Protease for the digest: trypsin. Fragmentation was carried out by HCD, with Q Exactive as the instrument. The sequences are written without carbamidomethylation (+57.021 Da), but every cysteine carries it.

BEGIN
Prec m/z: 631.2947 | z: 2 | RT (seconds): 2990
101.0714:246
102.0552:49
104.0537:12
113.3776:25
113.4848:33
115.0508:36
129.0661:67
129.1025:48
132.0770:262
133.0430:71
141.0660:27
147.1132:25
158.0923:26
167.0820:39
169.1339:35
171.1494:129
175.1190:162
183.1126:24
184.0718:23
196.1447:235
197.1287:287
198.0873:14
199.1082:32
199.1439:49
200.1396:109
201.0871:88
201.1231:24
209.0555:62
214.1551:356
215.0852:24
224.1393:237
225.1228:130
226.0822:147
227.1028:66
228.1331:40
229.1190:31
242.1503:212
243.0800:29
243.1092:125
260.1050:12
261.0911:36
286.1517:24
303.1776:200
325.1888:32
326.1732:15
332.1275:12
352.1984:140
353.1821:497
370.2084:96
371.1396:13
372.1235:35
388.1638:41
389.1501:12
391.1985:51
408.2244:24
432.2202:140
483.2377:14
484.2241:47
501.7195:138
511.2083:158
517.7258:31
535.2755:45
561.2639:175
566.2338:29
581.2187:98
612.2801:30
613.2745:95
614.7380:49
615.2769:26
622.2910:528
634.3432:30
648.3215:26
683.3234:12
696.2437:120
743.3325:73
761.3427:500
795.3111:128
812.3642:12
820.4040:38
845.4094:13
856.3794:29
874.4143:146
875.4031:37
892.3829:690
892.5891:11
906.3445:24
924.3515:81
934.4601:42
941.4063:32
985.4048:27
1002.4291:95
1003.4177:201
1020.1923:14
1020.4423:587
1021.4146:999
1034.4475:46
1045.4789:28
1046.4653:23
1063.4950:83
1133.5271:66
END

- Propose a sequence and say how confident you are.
  QLQMEAEEQR, probability 0.99

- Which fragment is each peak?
  175.12 is y1 | 303.18 is y2 | 432.22 is y3 | 561.26 is y4 | 761.34 is y6 | 892.38 is y7 | 1020.44 is y8 | 1133.53 is y9 | 242.15 is b2 | 370.21 is b3 | 158.09 is y1-17 | 286.15 is y2-17 | 615.28 is y5-17 | 743.33 is y6-18 | 1002.43 is y8-18 | 1003.42 is y8-17 | 501.72 is y8-18^2 | 224.14 is b2-18 | 225.12 is b2-17 | 352.20 is b3-18 | 353.18 is b3-17 | 483.24 is b4-18 | 484.22 is b4-17 | 612.28 is b5-18 | 683.32 is b6-18 | 812.36 is b7-18 | 941.41 is b8-18 | 101.07 is a1 | 214.16 is a2 | 622.29 is prec-18^2 | 201.09 is EA internal | 243.08 is ME-18 internal | 260.11 is QM internal | 261.09 is ME internal | 332.13 is MEA internal | 371.14 is QME-18 internal | 389.15 is QME internal | 102.06 is imm(E) | 104.05 is imm(M)
Probable co-eluting peptide: NQPEVDMCDR [z=2] - 243.11 is b2 | 581.22 is y4 | 696.24 is y5 | 795.31 is y6 | 924.35 is y7 | 1021.41 is y8